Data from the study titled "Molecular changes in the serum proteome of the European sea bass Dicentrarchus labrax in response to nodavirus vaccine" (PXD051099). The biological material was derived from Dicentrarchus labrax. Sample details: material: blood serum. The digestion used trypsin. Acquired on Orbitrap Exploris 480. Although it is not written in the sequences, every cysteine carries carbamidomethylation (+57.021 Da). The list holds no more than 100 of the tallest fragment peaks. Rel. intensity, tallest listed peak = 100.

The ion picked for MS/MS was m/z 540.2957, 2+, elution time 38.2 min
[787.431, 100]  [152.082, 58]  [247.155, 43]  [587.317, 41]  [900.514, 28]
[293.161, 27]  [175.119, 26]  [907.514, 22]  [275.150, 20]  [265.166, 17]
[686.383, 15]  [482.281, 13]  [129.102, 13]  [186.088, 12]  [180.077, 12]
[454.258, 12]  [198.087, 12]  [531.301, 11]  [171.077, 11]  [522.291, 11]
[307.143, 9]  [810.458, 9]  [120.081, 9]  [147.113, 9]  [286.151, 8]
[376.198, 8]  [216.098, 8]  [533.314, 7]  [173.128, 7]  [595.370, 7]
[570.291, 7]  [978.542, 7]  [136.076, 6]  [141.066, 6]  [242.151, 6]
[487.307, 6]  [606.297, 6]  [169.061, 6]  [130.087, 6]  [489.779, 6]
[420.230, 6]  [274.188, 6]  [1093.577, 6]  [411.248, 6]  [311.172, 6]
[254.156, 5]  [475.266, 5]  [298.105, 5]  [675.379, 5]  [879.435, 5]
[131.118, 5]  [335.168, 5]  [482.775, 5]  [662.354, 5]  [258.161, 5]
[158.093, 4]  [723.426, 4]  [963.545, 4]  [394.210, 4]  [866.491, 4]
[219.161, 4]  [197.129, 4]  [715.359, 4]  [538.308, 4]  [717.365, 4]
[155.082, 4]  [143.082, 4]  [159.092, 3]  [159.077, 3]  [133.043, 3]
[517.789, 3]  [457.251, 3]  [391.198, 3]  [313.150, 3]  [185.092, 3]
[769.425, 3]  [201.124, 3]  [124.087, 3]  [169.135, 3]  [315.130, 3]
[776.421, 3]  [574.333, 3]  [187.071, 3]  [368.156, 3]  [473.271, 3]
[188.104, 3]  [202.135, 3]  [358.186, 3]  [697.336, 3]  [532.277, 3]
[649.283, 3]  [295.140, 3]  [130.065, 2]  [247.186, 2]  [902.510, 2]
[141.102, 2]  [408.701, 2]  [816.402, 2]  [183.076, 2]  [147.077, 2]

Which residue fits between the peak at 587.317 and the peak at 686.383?
The two peaks differ by 99.066; this matches valine (V), residue mass 99.068.

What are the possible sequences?
[Acetyl]-HLTVPVSER
ID confidence: fairly high, 85%
Also possible: none of these [very low, 15%]

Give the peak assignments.
  152.082 a1+
  158.093 y1-NH3+
  169.135 int VP-CO
  173.128 int TV-CO
  175.119 y1+
  180.077 b1+
  197.129 int VP
  201.124 int TV
  265.166 a2+
  275.150 b2-H2O+
  286.151 y2-H2O+
  293.161 b2+
  376.198 b3-H2O+
  391.198 y3+
  394.210 b3+
  475.266 b4-H2O+
  570.291 y5-NH3+
  587.317 y5+
  686.383 y6+
  769.425 y7-H2O+
  787.431 y7+
  900.514 y8+

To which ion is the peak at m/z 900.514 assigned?
It is y8+ at m/z 900.514: the last 8 residues (LTVPVSER), charge 1+.

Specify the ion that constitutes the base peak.
m/z 787.431 corresponds to y7+, i.e. the last 7 residues (TVPVSER), charge 1+.

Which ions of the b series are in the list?
b1, b2 and b3.